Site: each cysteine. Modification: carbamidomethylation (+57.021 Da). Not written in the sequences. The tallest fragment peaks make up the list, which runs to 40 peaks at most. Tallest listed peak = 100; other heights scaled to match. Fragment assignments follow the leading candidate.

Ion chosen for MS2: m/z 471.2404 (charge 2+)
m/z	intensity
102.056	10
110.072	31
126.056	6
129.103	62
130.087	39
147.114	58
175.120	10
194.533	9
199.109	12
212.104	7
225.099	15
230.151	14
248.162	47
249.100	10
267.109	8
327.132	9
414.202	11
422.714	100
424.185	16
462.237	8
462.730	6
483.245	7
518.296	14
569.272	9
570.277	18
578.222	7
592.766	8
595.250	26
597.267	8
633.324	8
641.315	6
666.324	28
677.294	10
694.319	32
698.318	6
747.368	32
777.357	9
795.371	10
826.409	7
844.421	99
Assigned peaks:
129.10	y1-18
130.09	y1-17
147.11	y1
212.10	int PN
230.15	y2-18
248.16	y2
327.13	int PND
414.20	y8-17^2+
422.71	y8^2+
424.19	b4
462.24	precursor-18^2+
462.73	precursor-17^2+
518.30	y5
578.22	b6-17
595.25	b6
597.27	int PNDNGV
633.32	y6
666.32	a7
677.29	b7-17
694.32	b7
747.37	y7
777.36	b8-18
795.37	b8
826.41	y8-18
844.42	y8
Proposed peptide: PPNDNGVTK
Confidence in the match: firm
Modified residues: none
Elemental formula: C39H64N12O15
Precursor mass error: +5.1 ppm
Intensity explained: 80%
Bonds covered: 7 of 8
Precursor neutral mass: 940.466 Da

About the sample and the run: Biological source: Homo sapiens. The sample: material: saliva; clinical group: healthy. Dissociation method: HCD.